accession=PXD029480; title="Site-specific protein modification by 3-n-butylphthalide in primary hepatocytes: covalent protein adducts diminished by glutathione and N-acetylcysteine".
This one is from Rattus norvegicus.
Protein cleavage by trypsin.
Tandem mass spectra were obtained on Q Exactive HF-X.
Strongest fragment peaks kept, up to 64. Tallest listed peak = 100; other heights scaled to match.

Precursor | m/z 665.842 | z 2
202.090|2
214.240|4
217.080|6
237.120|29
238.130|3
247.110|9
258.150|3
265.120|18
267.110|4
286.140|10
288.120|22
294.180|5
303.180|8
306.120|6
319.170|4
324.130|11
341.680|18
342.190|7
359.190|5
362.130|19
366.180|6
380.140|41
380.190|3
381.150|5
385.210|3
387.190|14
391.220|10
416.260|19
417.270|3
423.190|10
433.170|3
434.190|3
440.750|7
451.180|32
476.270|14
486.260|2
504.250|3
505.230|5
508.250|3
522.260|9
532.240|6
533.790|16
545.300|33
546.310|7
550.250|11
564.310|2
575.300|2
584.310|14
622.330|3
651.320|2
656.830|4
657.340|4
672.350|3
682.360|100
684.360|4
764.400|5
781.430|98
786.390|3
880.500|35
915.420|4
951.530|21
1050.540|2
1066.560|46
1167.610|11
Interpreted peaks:
- 217.08: TD internal
- 237.12: a2
- 247.11: b2-H2O
- 265.12: b2
- 267.11: HE internal
- 286.14: DAV internal
- 288.12: TDA internal
- 303.18: y2
- 341.68: y5^2
- 362.13: b3-H2O
- 380.14: b3
- 380.19: HEI internal
- 385.21: DAVV internal
- 391.22: y6^2
- 416.26: y3
- 423.19: a4
- 433.17: b4-H2O
- 440.75: y7^2
- 451.18: b4
- 476.27: y8^2
- 508.25: HEIQ internal
- 532.24: b5-H2O
- 533.79: y9^2
- 545.30: y4
- 550.25: b5
- 575.30: y10-H2O^2
- 584.31: y10^2
- 656.83: parent-H2O^2
- 657.34: parent-NH3^2
- 682.36: y5
- 764.40: y6-NH3
- 781.43: y6
- 786.39: b7
- 880.50: y7
- 915.42: b8
- 951.53: y8
- 1066.56: y9
- 1167.61: y10
Best match: YTDAVVHEIQR
Reliability: 99%
Modifications: none
Elemental formula: C58H91N17O19
Monoisotopic mass: 1329.6677 Da
Share of listed intensity explained: 85%
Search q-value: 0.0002
Protein's organism: Rattus norvegicus
Precursor neutral mass: 1329.669 Da